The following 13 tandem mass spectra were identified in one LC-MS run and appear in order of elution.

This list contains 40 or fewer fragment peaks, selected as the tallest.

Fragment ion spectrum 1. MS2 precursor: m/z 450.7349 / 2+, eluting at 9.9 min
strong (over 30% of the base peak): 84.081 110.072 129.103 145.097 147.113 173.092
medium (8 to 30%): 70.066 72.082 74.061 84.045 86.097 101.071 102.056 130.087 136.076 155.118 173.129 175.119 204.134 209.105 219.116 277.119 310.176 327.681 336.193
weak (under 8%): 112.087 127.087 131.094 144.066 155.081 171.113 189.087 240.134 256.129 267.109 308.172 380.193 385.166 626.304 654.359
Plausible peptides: {"M[Oxidation]VHEIQK": "near certain"}
Modifications: oxidation on M1; Share of listed intensity explained: 43%; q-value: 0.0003; Order taken from the database: M1-V2, H3-I5
Matched peaks: 72.08 -> immonium V; 84.05 -> immonium E-H2O; 84.08 -> immonium K-NH3; 86.10 -> immonium L/I; 101.07 -> immonium Q; 102.06 -> immonium E; 110.07 -> immonium H; 129.10 -> y_1-H2O; 130.09 -> y_1-NH3; 147.11 -> y_1; 219.12 -> a_2; 327.68 -> y_5²⁺; 380.19 -> int. HEI; 626.30 -> b_5; 654.36 -> y_5

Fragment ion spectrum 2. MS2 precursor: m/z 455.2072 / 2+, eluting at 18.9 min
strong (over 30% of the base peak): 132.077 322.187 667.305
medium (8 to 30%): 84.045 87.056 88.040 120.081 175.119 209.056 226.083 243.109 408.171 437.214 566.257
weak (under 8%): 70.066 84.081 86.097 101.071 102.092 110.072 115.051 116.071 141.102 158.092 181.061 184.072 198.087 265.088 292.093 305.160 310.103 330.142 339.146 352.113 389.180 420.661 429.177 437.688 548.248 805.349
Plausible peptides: {"NQTEDFR": "near certain"}
Modifications: none; Share of listed intensity explained: 65%; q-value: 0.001; Order taken from the database: N1-Q2
Matched peaks: 84.05 -> immonium E-H2O; 87.06 -> a_1; 88.04 -> immonium D; 101.07 -> immonium Q; 120.08 -> immonium F; 158.09 -> y_1-NH3; 175.12 -> y_1; 226.08 -> b_2-NH3; 243.11 -> b_2; 305.16 -> y_2-NH3; 322.19 -> y_2; 389.18 -> y_6-H2O²⁺; 437.21 -> y_3; 548.25 -> y_4-H2O; 566.26 -> y_4; 667.31 -> y_5

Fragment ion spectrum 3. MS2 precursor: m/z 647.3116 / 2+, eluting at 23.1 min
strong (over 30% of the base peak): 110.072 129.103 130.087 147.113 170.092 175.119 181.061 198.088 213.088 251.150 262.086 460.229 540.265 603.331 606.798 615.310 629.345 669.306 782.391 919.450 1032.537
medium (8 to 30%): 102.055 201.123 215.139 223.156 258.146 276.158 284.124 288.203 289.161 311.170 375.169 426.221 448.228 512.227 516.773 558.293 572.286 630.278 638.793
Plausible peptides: {"NM[Oxidation]IHIENHNR": "near certain"}
Modifications: oxidation on M2; Share of listed intensity explained: 64%; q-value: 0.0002; Order taken from the database: N1-M2
Matched peaks: 102.06 -> immonium E; 110.07 -> immonium H; 175.12 -> y_1; 198.09 -> b_2-CH4SO; 223.16 -> int. IH-CO; 251.15 -> int. IH; 262.09 -> b_2; 289.16 -> y_2; 311.17 -> b_3-CH4SO; 375.17 -> b_3; 426.22 -> y_3; 448.23 -> b_4-CH4SO; 460.23 -> y_7²⁺; 512.23 -> b_4; 516.77 -> y_8²⁺; 540.27 -> y_4; 615.31 -> precursor-CH4SO²⁺; 638.79 -> precursor-NH3²⁺; 669.31 -> y_5; 782.39 -> y_6; 919.45 -> y_7; 1032.54 -> y_8

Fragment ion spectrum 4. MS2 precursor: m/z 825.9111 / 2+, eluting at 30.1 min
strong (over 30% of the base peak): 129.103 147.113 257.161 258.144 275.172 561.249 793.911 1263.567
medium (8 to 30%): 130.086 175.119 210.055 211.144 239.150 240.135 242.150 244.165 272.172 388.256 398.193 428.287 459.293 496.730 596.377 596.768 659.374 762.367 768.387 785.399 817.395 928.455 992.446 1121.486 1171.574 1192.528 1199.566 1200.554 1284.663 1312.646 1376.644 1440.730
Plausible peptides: {"RLTSM[Oxidation]SQGDEAALQK": "very likely"}
Modifications: oxidation on M5; Share of listed intensity explained: 72%; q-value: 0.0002; Order taken from the database: R1-D9
Matched peaks: 129.10 -> y_1-H2O; 130.09 -> y_1-NH3; 147.11 -> y_1; 242.15 -> int. LQ; 257.16 -> y_2-H2O; 258.14 -> y_2-NH3; 275.17 -> y_2; 388.26 -> y_3; 459.29 -> y_4; 496.73 -> b_9²⁺; 561.25 -> b_10²⁺; 596.77 -> b_11²⁺; 659.37 -> y_6; 793.91 -> precursor-CH4SO²⁺; 817.40 -> precursor-NH3²⁺; 928.46 -> b_9-CH4SO; 992.45 -> b_9; 1121.49 -> b_10; 1192.53 -> b_11; 1199.57 -> b_12-CH4SO; 1263.57 -> b_12; 1312.65 -> b_13-CH4SO; 1376.64 -> b_13

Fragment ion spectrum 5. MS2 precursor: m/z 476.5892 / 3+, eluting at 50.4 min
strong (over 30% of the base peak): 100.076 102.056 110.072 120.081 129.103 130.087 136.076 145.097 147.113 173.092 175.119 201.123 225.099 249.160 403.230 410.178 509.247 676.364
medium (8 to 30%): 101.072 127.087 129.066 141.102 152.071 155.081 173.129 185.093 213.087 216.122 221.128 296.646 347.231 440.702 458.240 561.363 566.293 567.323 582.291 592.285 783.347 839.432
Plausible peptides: {"HSANVTEQTISIK": "near certain"}
Modifications: none; Share of listed intensity explained: 37%; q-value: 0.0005; Order taken from the database: H1-S2, A3-N4, T6-Q8, T9-I10, S11-I12
Matched peaks: 101.07 -> immonium Q; 102.06 -> immonium E; 110.07 -> immonium H; 129.10 -> y_1-H2O; 130.09 -> y_1-NH3; 147.11 -> y_1; 225.10 -> b_2; 296.65 -> b_6-H2O²⁺; 347.23 -> y_3; 410.18 -> b_4; 509.25 -> b_5; 561.36 -> y_5; 592.29 -> b_6-H2O

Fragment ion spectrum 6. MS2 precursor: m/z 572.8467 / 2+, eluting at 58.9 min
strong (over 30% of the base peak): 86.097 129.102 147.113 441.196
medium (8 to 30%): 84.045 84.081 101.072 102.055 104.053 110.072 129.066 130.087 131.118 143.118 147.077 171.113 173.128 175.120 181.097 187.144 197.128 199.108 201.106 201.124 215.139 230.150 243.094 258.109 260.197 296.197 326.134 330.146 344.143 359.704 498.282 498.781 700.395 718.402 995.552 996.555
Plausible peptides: {"LSLLPVHTHK": "very likely"}
Modifications: none; Share of listed intensity explained: 45%; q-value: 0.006; Order taken from the database: L1-S2, P5-H9
Matched peaks: 84.08 -> immonium K-NH3; 86.10 -> immonium L/I; 110.07 -> immonium H; 129.10 -> y_1-H2O; 130.09 -> y_1-NH3; 147.11 -> y_1; 173.13 -> a_2; 201.12 -> b_2; 296.20 -> b_3-H2O; 359.70 -> y_6²⁺; 700.40 -> y_6-H2O; 718.40 -> y_6

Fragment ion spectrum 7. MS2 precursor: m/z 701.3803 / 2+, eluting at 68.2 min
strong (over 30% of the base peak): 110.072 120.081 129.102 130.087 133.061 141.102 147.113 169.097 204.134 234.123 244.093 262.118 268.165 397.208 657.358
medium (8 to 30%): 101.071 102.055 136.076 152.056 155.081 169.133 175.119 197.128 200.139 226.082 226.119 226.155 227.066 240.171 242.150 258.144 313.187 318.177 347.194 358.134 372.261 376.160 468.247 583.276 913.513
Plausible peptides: {"NFNIGQDIQPKK": "very likely"}
Modifications: none; Share of listed intensity explained: 29%; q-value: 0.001; Order taken from the database: N1-F2, G5-Q9, P10-K11
Matched peaks: 101.07 -> immonium Q; 120.08 -> immonium F; 129.10 -> y_1-H2O; 130.09 -> y_1-NH3; 147.11 -> y_1; 234.12 -> a_2; 262.12 -> b_2; 372.26 -> y_3; 376.16 -> b_3; 913.51 -> y_8

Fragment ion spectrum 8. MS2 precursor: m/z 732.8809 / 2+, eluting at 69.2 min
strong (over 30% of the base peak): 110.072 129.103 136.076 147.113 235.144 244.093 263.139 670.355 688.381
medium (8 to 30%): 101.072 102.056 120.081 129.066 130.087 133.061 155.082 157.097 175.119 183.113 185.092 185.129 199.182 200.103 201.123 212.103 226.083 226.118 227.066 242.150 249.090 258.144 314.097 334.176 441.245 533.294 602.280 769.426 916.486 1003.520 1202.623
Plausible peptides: {"YVAQSFVHGESLK": "near certain"}
Modifications: none; Share of listed intensity explained: 64%; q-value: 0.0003; Order taken from the database: Y1-V2, G9-L12
Matched peaks: 101.07 -> immonium Q; 102.06 -> immonium E; 110.07 -> immonium H; 120.08 -> immonium F; 129.10 -> y_1-H2O; 130.09 -> y_1-NH3; 136.08 -> immonium Y; 147.11 -> y_1; 183.11 -> int. SL-H2O; 200.10 -> int. AQ; 201.12 -> int. SL; 235.14 -> a_2; 263.14 -> b_2; 334.18 -> b_3; 533.29 -> y_5; 670.36 -> y_6; 769.43 -> y_7; 916.49 -> y_8; 1003.52 -> y_9; 1202.62 -> y_11

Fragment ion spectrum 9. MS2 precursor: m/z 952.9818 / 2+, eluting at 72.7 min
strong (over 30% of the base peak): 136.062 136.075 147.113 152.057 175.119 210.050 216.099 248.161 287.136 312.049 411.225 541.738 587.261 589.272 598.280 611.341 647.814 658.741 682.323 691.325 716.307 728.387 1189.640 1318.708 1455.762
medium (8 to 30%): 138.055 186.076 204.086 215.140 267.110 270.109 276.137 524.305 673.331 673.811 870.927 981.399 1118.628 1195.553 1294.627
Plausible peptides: {"NTAYHEAGHTLVSLYTK": "near certain"}
Modifications: none; Share of listed intensity explained: 66%; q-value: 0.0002; Order taken from the database: N1-T2, G8-T10
Matched peaks: 136.08 -> immonium Y; 147.11 -> y_1; 215.14 -> int. TL; 216.10 -> b_2; 248.16 -> y_2; 267.11 -> int. HE; 270.11 -> b_3-NH3; 287.14 -> b_3; 411.23 -> y_3; 524.31 -> y_4; 541.74 -> b_10²⁺; 587.26 -> b_5; 589.27 -> b_11-H2O²⁺; 598.28 -> b_11²⁺; 611.34 -> y_5; 647.81 -> b_12²⁺; 682.32 -> b_13-H2O²⁺; 691.33 -> b_13²⁺; 716.31 -> b_6; 728.39 -> y_13²⁺; 870.93 -> b_16-H2O²⁺; 1118.63 -> y_10; 1195.55 -> b_11; 1294.63 -> b_12; 1318.71 -> y_12; 1455.76 -> y_13

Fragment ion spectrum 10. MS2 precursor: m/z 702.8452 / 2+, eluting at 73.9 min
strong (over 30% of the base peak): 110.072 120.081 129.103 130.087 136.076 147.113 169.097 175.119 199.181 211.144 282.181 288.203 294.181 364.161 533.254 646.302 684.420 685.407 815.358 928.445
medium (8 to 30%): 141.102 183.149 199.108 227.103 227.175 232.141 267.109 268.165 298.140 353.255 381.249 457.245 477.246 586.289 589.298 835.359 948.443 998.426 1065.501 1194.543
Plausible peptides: {"IPEHINDEYFK": "near certain"}
Modifications: none; Share of listed intensity explained: 64%; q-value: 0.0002; Order taken from the database: N6-D7
Matched peaks: 110.07 -> immonium H; 120.08 -> immonium F; 129.10 -> y_1-H2O; 130.09 -> y_1-NH3; 136.08 -> immonium Y; 147.11 -> y_1; 183.15 -> a_2; 199.11 -> int. PE-CO; 211.14 -> b_2; 227.10 -> int. PE; 267.11 -> int. EH; 294.18 -> y_2; 364.16 -> int. PEH; 457.25 -> y_3; 477.25 -> b_4; 533.25 -> y_8²⁺; 586.29 -> y_4; 646.30 -> y_10²⁺; 815.36 -> y_6; 928.45 -> y_7; 948.44 -> b_8; 1065.50 -> y_8; 1194.54 -> y_9

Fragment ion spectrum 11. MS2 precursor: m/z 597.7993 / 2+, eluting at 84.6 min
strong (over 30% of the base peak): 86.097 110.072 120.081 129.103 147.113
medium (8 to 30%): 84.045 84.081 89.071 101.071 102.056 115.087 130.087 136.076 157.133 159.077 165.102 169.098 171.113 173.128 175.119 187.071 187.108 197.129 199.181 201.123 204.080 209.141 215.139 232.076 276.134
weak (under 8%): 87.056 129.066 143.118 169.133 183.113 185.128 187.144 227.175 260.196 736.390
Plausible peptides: {"AC[Carbamidomethyl]NLLM[Oxidation]DTIK": "very likely"}
Modifications: carbamidomethylation on C2 and oxidation on M6; Share of listed intensity explained: 38%; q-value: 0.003; Order taken from the database: A1-C2, N3-L4, L5-T8
Matched peaks: 84.08 -> immonium K-NH3; 86.10 -> immonium L/I; 87.06 -> immonium N; 129.10 -> y_1-H2O; 130.09 -> y_1-NH3; 147.11 -> y_1; 204.08 -> a_2; 232.08 -> b_2; 260.20 -> y_2; 736.39 -> y_6

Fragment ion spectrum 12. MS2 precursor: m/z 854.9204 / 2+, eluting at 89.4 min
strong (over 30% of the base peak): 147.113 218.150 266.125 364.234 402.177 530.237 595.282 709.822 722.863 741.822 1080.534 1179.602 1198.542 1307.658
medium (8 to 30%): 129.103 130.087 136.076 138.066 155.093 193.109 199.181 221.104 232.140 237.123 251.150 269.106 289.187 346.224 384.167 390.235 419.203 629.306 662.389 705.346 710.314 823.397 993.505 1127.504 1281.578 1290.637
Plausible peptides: {"TYHQVSGLIDAYEGR": "near certain"}
Modifications: none; Share of listed intensity explained: 54%; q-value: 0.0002; Order taken from the database: T1-Y2, G7-L8, A11-E13, G14-R15
Matched peaks: 136.08 -> immonium Y; 232.14 -> y_2; 237.12 -> a_2; 266.13 -> int. HQ; 384.17 -> b_3-H2O; 402.18 -> b_3; 530.24 -> b_4; 595.28 -> y_5; 629.31 -> b_5; 710.31 -> y_6; 722.86 -> y_13²⁺; 823.40 -> y_7; 993.51 -> y_9; 1080.53 -> y_10; 1179.60 -> y_11; 1290.64 -> y_12-NH3; 1307.66 -> y_12
Another precursor seems to contribute: LLHM[Oxidation]AGIEDC[Carbamidomethyl]YTAAK (2+, m/z 854.90): 147.11 -> y_1; 218.15 -> y_2; 289.19 -> y_3; 364.23 -> b_3; 390.24 -> y_4; 1127.50 -> y_10; 1198.54 -> y_11

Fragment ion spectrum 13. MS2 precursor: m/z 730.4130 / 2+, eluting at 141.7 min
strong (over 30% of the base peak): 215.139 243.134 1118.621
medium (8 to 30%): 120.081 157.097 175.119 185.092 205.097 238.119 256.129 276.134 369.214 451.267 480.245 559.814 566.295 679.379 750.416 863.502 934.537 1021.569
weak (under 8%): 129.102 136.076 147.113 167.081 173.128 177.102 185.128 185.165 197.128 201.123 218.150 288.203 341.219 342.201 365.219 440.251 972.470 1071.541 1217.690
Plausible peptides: {"LEVPSALAIDYIR": "near certain"}
Modifications: none; Share of listed intensity explained: 79%; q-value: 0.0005; Order taken from the database: L1-E2
Matched peaks: 136.08 -> immonium Y; 157.10 -> int. PS-CO; 167.08 -> int. PS-H2O; 175.12 -> y_1; 185.09 -> int. PS; 185.13 -> int. AL; 197.13 -> int. VP; 215.14 -> a_2; 238.12 -> int. PSA-H2O; 243.13 -> b_2; 256.13 -> int. PSA; 288.20 -> y_2; 342.20 -> b_3; 369.21 -> int. PSAL; 440.25 -> int. PSALA; 451.27 -> y_3; 559.81 -> y_10²⁺; 566.30 -> y_4; 679.38 -> y_5; 750.42 -> y_6; 863.50 -> y_7; 934.54 -> y_8; 1021.57 -> y_9; 1118.62 -> y_10; 1217.69 -> y_11
Another precursor seems to contribute: GFALVYDTIDFAK (2+, m/z 730.38): 147.11 -> y_1; 205.10 -> b_2; 218.15 -> y_2; 276.13 -> b_3; 365.22 -> y_3; 480.25 -> y_4; 972.47 -> y_8; 1071.54 -> y_9

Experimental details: Organisms in this study: Caenorhabditis elegans and Homo sapiens. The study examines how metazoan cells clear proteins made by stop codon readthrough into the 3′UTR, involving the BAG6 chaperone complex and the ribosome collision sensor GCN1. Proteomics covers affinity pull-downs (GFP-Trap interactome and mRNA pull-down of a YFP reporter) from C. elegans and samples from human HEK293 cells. Protein digestion was performed with trypsin. The instrument in this experiment was Q Exactive HF; ions were fragmented by HCD.